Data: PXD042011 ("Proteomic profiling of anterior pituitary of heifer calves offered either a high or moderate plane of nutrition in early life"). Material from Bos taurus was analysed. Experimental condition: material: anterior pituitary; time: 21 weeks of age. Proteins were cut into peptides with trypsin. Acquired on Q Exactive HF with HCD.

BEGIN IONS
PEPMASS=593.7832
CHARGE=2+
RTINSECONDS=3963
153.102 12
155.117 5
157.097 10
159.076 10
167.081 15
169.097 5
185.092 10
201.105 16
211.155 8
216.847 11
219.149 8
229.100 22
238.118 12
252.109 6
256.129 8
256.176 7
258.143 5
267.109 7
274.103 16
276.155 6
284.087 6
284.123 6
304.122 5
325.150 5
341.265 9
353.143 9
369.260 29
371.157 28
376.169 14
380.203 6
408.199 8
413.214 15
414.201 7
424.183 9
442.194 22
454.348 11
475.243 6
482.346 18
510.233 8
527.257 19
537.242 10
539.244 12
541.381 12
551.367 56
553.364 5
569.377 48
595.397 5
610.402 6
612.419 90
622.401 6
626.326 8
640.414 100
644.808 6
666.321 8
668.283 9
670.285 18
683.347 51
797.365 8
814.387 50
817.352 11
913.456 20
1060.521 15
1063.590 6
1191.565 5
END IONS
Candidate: ASDAPAPEAETK
Conf.: 85%
Theoretical neutral mass: 1185.5513 Da
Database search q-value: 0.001
Assigned peaks:
159.08 b(2)+
274.10 b(3)+
414.20 a(5)+
424.18 b(5)-H2O+
442.19 b(5)+
913.46 y(9)+